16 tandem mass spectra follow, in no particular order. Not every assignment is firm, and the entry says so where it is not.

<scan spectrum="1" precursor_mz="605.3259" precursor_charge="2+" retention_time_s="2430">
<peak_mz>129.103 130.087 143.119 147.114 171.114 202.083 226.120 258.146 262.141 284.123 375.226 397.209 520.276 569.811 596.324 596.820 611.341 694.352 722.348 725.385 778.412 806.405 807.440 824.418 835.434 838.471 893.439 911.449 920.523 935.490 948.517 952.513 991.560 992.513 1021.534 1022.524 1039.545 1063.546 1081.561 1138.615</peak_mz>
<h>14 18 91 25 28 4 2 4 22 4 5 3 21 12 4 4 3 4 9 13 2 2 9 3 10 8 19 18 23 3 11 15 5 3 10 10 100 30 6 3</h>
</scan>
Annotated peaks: nothing assigned
Likeliest peptide: unassigned

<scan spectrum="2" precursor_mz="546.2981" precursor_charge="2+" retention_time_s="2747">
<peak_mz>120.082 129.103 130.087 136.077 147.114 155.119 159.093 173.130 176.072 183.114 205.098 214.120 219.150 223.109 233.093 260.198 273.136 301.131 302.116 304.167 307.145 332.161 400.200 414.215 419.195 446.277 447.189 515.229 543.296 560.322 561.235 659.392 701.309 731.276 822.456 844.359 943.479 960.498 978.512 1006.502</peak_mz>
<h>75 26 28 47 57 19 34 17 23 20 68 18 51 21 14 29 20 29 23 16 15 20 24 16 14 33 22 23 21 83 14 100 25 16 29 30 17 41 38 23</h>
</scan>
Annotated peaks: 129.103 y_1-H2O; 130.087 y_1-NH3; 136.077 immonium Y; 147.114 y_1; 155.119 a_2; 159.093 immonium W; 183.114 b_2; 214.120 internal VN; 260.198 y_2; 273.136 internal NW-CO; 301.131 internal NW; 400.200 internal VNW; 414.215 internal NWI; 419.195 internal S(-18.01)SYV; 446.277 y_3; 543.296 y_4-NH3; 560.322 y_4; 659.392 y_5; 822.456 y_6; 960.498 y_8-H2O; 978.512 y_8
Likeliest peptide: IS(-18.01)SYVNWIK (prob. 75%); ISS(-18.01)YVNWIK (prob. 15%)
Localization is not certain.

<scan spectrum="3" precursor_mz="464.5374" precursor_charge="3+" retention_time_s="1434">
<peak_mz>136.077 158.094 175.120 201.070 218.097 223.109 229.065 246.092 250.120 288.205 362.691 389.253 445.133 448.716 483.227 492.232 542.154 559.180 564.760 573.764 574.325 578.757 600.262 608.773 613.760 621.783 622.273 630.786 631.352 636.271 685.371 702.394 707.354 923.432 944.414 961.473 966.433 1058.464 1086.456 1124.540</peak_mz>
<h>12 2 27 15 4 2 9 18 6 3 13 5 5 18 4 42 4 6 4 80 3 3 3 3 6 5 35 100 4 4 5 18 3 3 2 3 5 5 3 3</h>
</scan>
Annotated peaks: 136.077 immonium Y; 158.094 y_1-NH3; 175.120 y_1; 218.097 a_2; 229.065 b_2-NH3; 246.092 b_2; 288.205 y_2; 389.253 y_3; 445.133 internal YSGD(+21.98); 448.716 y_8++; 483.227 y_9-H2O++; 492.232 y_9++; 564.760 y_10-H2O++; 573.764 y_10++; 621.783 y_11-H2O++; 622.273 y_11-NH3++; 630.786 y_11++; 685.371 y_6-NH3; 702.394 y_6; 966.433 y_9-NH3
Likeliest peptide: MNYSGDQGQTIR with a sodium ion in place of a proton (+21.982 Da); the site is not settled (prob. 90%)

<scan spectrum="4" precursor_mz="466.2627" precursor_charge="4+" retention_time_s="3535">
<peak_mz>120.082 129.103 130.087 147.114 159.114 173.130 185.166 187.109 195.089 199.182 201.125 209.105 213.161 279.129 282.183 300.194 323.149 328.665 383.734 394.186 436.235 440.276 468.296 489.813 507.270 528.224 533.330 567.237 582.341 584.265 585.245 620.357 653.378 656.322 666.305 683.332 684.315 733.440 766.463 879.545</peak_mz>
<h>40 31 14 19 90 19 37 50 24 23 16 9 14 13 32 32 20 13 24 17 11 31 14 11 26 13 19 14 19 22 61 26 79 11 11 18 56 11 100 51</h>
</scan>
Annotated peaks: 120.082 immonium F; 129.103 y_1-H2O; 130.087 y_1-NH3; 147.114 y_1; 159.114 internal SV-CO; 173.130 internal LS-CO; 185.166 internal VL-CO; 187.109 internal SV; 195.089 b_2; 201.125 internal LS; 209.105 internal HA; 213.161 internal VL; 282.183 internal VLS-H2O; 300.194 internal VLS; 323.149 internal ANH; 383.734 y_7++; 394.186 internal ANHA; 436.235 internal LANH; 440.276 y_8++; 468.296 y_4; 489.813 y_9++; 528.224 b_5; 533.330 y_10++; 567.237 b_6-H2O; 582.341 y_5; 585.245 b_6; 653.378 y_6; 656.322 a_7; 666.305 b_7-H2O; 684.315 b_7; 766.463 y_7; 879.545 y_8
Likeliest peptide: GHQ(+0.98)GFGVLSVILANHAIK (prob. 70%)

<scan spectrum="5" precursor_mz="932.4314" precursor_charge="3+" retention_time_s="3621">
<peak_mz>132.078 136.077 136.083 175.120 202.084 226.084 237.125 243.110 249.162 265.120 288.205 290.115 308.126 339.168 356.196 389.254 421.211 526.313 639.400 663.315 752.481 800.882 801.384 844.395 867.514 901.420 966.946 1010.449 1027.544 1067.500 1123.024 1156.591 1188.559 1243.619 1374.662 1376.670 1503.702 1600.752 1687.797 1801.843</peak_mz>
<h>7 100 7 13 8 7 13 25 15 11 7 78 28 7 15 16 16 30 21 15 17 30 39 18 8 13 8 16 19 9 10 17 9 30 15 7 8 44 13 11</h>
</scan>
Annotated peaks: 136.077 immonium Y; 175.120 y_1; 202.084 internal NS; 243.110 internal NQ; 288.205 y_2; 290.115 b_2-H2O; 308.126 b_2; 356.196 internal INQ; 389.254 y_3; 421.211 b_3; 526.313 y_4; 639.400 y_5; 663.315 b_5; 752.481 y_6; 800.882 y_13++; 801.384 y_13++ isotope; 844.395 y_14++; 867.514 y_7; 901.420 y_15++; 966.946 y_16++; 1010.449 y_17++; 1027.544 y_8; 1156.591 y_9; 1243.619 y_10; 1374.662 y_11; 1503.702 y_12; 1600.752 y_13; 1687.797 y_14; 1801.843 y_15
Likeliest peptide: (+43.01)-TYINQLSMNSPEMSEC(+57.02)DILHTLR (prob. 90%)
Molecular formula: C116H187N33O41S3
Calculated mass: 2794.2724 Da
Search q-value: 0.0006

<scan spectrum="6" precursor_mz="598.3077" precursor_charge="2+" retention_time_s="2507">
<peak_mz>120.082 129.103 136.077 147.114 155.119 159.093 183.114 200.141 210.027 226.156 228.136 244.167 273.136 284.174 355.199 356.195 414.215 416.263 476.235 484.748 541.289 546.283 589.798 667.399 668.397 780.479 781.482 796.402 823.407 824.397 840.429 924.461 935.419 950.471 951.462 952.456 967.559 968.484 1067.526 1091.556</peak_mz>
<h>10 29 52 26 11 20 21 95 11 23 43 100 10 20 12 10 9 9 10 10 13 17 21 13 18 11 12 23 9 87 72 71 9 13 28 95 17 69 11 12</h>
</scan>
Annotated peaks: 120.082 immonium F; 129.103 y_1-H2O; 147.114 y_1; 200.141 a_2; 226.156 y_2-H2O; 228.136 b_2; 244.167 y_2; 355.199 y_3-NH3; 356.195 b_3; 476.235 y_8-NH3++; 484.748 y_8++; 541.289 y_9++; 589.798 precursor-NH3++; 796.402 a_7; 823.407 y_7-NH3; 824.397 b_7; 840.429 y_7; 924.461 a_8; 950.471 y_8-H2O; 951.462 y_8-NH3; 952.456 b_8; 968.484 y_8
Likeliest peptide: NLQGFLEQPK plus a sodium ion in place of a proton (+21.982 Da), site not determined (prob. 90%)

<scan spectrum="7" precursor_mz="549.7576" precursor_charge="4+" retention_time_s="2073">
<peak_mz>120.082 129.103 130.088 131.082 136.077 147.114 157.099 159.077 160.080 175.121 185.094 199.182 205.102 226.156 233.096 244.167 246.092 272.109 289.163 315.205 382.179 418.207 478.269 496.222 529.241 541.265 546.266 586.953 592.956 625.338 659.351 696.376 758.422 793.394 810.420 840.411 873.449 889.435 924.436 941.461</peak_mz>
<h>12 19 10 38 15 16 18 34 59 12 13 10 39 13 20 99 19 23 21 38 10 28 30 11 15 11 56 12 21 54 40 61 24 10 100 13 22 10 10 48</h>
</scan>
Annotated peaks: 175.121 y_1; 205.102 a_2; 233.096 b_2; 289.163 y_2; 418.207 y_3; 529.241 y_4-NH3; 546.266 y_4; 659.351 y_5; 758.422 y_6; 873.449 y_7
Likeliest peptide: MTTSPPKDSDQLDVIQENR with a sodium ion in place of a proton (+21.982 Da); the site is not settled (prob. 40%)

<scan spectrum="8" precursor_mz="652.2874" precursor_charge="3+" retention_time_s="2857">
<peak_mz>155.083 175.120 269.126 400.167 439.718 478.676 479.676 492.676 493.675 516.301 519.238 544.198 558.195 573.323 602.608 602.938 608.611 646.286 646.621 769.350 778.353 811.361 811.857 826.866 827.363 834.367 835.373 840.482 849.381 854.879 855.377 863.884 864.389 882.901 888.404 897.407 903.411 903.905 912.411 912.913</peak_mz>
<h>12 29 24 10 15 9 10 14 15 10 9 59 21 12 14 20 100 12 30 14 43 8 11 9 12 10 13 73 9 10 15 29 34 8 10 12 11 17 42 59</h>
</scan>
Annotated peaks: 155.083 internal PG; 175.120 y_1; 269.126 internal PGN; 400.167 b_4; 516.301 y_4; 573.323 y_5; 608.611 y_17+++; 646.286 precursor-H2O+++; 646.621 precursor-NH3+++; 769.350 y_14-H2O++; 778.353 y_14++; 826.866 y_15-NH3++; 827.363 y_15-NH3++ isotope; 835.373 y_15++; 840.482 y_8; 854.879 y_16-H2O++; 855.377 y_16-NH3++; 863.884 y_16++; 864.389 y_16++ isotope; 903.411 y_17-H2O++; 903.905 y_17-NH3++; 912.411 y_17++; 912.913 y_17++ isotope
Likeliest peptide: MPGNPYSSNEPGIGPLMR with a calcium ion in place of two protons (+37.947 Da); the site is not settled (prob. 40%)

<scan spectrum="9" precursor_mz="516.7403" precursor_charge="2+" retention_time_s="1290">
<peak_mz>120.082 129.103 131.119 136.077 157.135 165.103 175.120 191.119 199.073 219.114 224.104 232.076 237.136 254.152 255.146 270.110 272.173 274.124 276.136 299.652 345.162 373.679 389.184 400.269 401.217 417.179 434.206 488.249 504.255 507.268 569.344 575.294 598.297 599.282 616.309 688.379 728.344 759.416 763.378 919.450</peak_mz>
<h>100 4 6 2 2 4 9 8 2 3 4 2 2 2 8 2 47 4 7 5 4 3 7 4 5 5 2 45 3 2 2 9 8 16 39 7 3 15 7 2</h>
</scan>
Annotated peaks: 120.082 immonium F; 175.120 y_1; 191.119 internal AF-CO; 199.073 b_2; 219.114 internal AF; 255.146 y_2-NH3; 270.110 b_3; 272.173 y_2; 276.136 internal FQ; 299.652 y_5-H2O++; 373.679 y_6-NH3++; 389.184 a_4; 401.217 y_3; 417.179 b_4; 434.206 internal SAFQ; 488.249 y_4; 598.297 y_5-H2O; 599.282 y_5-NH3; 616.309 y_5; 763.378 y_6
Likeliest peptide: (-18.01)-ESAFQSEPR (prob. 70%)

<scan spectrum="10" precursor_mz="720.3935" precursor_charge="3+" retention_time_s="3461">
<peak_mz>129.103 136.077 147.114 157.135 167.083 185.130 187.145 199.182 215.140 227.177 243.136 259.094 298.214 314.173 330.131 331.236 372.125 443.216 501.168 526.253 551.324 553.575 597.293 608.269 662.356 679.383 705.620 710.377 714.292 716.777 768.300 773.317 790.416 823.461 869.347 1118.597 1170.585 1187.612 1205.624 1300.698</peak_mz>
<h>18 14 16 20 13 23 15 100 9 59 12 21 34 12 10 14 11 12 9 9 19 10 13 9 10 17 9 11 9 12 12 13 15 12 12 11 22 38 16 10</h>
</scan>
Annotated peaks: 129.103 y_1-H2O; 136.077 immonium Y; 147.114 y_1; 157.135 internal LA-CO; 185.130 internal LA; 187.145 internal TL-CO; 199.182 a_2; 215.140 internal TL; 227.177 b_2; 243.136 internal LE; 259.094 internal EE; 298.214 b_3; 314.173 internal ALE; 330.131 internal EEA; 331.236 y_3; 443.216 internal ALEE; 551.324 y_5; 662.356 y_6-NH3; 679.383 y_6; 710.377 y_13++; 790.416 y_7-NH3; 823.461 b_8-H2O; 1118.597 y_10; 1187.612 y_11-H2O; 1205.624 y_11; 1300.698 y_12-H2O
Likeliest peptide: LLALEEATLST(-18.01)DLQQGYALK (prob. 25%); LLALEEATLSTD(-18.01)LQQGYALK (prob. 10%)
Localization is not certain.

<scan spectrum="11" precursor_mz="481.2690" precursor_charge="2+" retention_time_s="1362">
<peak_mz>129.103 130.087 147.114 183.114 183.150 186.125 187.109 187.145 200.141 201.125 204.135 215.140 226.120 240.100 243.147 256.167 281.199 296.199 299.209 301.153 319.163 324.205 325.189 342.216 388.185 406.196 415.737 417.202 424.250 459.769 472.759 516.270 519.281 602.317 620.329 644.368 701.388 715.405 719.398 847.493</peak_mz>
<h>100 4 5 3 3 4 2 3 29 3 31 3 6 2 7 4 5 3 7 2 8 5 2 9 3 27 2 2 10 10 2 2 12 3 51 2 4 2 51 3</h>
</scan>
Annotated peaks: 129.103 y_1-H2O; 130.087 y_1-NH3; 147.114 y_1; 183.114 internal VT-H2O; 186.125 y_2-H2O; 187.109 y_2-NH3; 187.145 internal TI-CO; 201.125 internal VT; 204.135 y_2; 215.140 internal TI; 226.120 b_2-NH3; 243.147 b_2; 301.153 y_3-H2O; 319.163 y_3; 324.205 b_3-H2O; 325.189 b_3-NH3; 342.216 b_3; 388.185 y_4-H2O; 406.196 y_4; 415.737 y_8-NH3++; 417.202 internal TISD; 424.250 y_8++; 472.759 precursor-NH3++; 519.281 y_5; 602.317 y_6-H2O; 620.329 y_6; 701.388 y_7-H2O; 719.398 y_7; 847.493 y_8
Likeliest peptide: (+43.01)-AKVTISDGK (prob. 85%)
Molecular formula: C40H72N12O15
Calculated mass: 960.5240 Da
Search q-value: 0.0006

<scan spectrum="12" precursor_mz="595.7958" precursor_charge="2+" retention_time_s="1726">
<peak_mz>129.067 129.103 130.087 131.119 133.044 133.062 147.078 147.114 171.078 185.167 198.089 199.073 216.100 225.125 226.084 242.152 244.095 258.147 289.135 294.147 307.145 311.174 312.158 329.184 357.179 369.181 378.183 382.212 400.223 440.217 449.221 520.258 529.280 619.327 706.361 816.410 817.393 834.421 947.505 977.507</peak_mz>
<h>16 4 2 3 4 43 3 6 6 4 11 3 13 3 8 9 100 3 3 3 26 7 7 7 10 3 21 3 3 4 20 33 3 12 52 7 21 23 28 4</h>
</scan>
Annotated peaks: 129.103 y_1-H2O; 130.087 y_1-NH3; 133.044 immonium C(cam); 147.114 y_1; 216.100 a_2; 226.084 b_2-H2O; 242.152 internal QL; 244.095 b_2; 258.147 internal SVA; 289.135 y_2-H2O; 307.145 y_2; 329.184 a_3; 357.179 b_3; 378.183 y_3; 449.221 y_4; 520.258 y_5; 529.280 y_10-H2O++; 619.327 y_6; 706.361 y_7; 816.410 y_8-H2O; 817.393 y_8-NH3; 834.421 y_8; 947.505 y_9
Likeliest peptide: N(+0.98)QLQSVAAAC(+57.02)K (prob. 85%); NQ(+0.98)LQSVAAAC(+57.02)K (prob. 15%)
Localization is not certain.
Molecular formula: C48H83N15O18S
Calculated mass: 1189.5761 Da
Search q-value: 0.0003

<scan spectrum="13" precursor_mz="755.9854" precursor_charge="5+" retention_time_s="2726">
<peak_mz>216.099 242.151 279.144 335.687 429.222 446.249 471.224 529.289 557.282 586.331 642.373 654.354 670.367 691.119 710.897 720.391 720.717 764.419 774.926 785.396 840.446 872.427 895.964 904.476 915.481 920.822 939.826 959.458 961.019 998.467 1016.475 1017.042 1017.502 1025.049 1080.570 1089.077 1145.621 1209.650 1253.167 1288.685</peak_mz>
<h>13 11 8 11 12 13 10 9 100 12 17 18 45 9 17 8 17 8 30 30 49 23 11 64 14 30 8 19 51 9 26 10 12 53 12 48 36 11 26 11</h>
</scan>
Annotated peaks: 216.099 internal SQ; 242.151 internal QL; 279.144 b_6++; 335.687 b_7++; 429.222 b_5; 471.224 b_10-H2O++; 529.289 a_6; 557.282 b_6; 642.373 a_7; 654.354 y_11++; 670.367 b_7; 710.897 y_12++; 774.926 y_13++; 785.396 b_8; 840.446 y_14++; 872.427 b_9; 895.964 y_15-NH3++; 904.476 y_15++; 920.822 y_24+++; 939.826 y_25+++; 959.458 b_10; 961.019 y_16++; 998.467 b_11-H2O; 1016.475 b_11; 1025.049 y_17++; 1080.570 y_18-NH3++; 1089.077 y_18++; 1145.621 y_19++; 1209.650 y_20++; 1253.167 y_21++; 1288.685 y_22++
Likeliest peptide: RSAGGQLN(+0.98)SSGPSASQLQQLQMQLQLERQHAQAAR (prob. 99%)
Molecular formula: C154H259N55O54S
Calculated mass: 3774.8932 Da
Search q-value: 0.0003

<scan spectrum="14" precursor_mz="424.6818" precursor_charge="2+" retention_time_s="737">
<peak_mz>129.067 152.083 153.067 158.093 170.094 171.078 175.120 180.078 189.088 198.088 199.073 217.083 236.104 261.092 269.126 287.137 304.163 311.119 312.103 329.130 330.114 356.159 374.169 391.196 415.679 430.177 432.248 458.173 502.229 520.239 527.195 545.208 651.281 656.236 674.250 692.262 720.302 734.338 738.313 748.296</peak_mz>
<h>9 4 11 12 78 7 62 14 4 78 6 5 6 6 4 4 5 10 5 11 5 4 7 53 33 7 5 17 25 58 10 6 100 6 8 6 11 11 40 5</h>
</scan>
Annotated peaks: 158.093 y_1-NH3; 170.094 a_2; 175.120 y_1; 180.078 b_2-H2O; 189.088 internal ES-CO; 198.088 b_2; 199.073 internal ES-H2O; 217.083 internal ES; 261.092 internal ME; 287.137 y_2-NH3; 304.163 y_2; 311.119 b_3-H2O; 312.103 b_3-NH3; 329.130 b_3; 330.114 internal S(-18.01)ME; 374.169 y_3-NH3; 391.196 y_3; 415.679 precursor-H2O++; 430.177 a_4; 458.173 b_4; 502.229 y_4-H2O; 520.239 y_4; 527.195 b_5-H2O; 545.208 b_5; 651.281 y_5; 656.236 b_6-H2O; 674.250 b_6; 720.302 y_6
Likeliest peptide: QS(-18.01)MESER (prob. 55%)

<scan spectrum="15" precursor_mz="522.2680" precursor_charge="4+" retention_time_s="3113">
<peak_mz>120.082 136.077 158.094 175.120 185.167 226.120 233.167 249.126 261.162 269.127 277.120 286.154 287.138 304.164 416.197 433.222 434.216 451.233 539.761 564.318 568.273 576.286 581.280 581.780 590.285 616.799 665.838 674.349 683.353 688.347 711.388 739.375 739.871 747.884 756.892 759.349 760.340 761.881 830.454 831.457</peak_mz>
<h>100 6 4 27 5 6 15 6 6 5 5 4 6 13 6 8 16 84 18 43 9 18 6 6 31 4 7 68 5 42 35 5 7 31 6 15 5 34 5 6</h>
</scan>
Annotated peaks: 120.082 immonium F; 136.077 immonium Y; 158.094 y_1-NH3; 175.120 y_1; 226.120 y_3++; 233.167 internal FI-CO; 249.126 internal FE-CO; 261.162 internal FI; 277.120 internal FE; 286.154 y_2-H2O; 287.138 y_2-NH3; 304.164 y_2; 433.222 y_3-H2O; 434.216 b_3; 451.233 y_3; 539.761 b_8++; 564.318 y_4; 581.280 b_9-H2O++; 581.780 b_9-H2O++ isotope; 590.285 b_9++; 688.347 b_11++; 711.388 y_5; 759.349 b_6; 761.881 b_12++
Likeliest peptide: RYNLD(-18.01)DYRTPVFIFER (prob. 45%); RYNLDD(-18.01)YRTPVFIFER (prob. 45%)
Localization is not certain.

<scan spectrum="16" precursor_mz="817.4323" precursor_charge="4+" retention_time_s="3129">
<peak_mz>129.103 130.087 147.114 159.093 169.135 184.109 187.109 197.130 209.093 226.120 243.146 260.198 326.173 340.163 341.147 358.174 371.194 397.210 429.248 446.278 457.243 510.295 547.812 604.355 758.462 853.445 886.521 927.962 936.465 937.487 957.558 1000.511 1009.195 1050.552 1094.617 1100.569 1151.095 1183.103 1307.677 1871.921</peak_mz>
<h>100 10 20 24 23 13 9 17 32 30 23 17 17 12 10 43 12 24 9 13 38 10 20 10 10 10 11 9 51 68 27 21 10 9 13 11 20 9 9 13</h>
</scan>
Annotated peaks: 129.103 y_1-H2O; 130.087 y_1-NH3; 147.114 y_1; 159.093 immonium W; 169.135 internal VP-CO; 197.130 internal VP; 226.120 b_2-NH3; 243.146 b_2; 260.198 y_2; 326.173 internal PVE; 340.163 b_3-H2O; 341.147 b_3-NH3; 358.174 b_3; 397.210 internal PVEA; 429.248 y_3-NH3; 446.278 y_3; 457.243 b_4; 510.295 internal PVEAL; 547.812 y_9++; 604.355 y_10++; 758.462 y_6; 853.445 b_8; 886.521 y_7; 936.465 y_15++; 937.487 y_24+++; 957.558 y_8; 1000.511 y_16++; 1050.552 b_10-NH3; 1094.617 y_9; 1100.569 y_18++; 1151.095 y_19++; 1307.677 y_22++; 1871.921 y_15
Likeliest peptide: NKDVPVEALTTVKPYC(+57.02)N(+0.98)EIHAQAQLWLK (prob. 85%)
Molecular formula: C147H232N38O44S
Calculated mass: 3265.6805 Da
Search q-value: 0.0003

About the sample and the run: Proteolytic enzyme: trypsin. Run on Orbitrap Exploris 480, fragmented with HCD.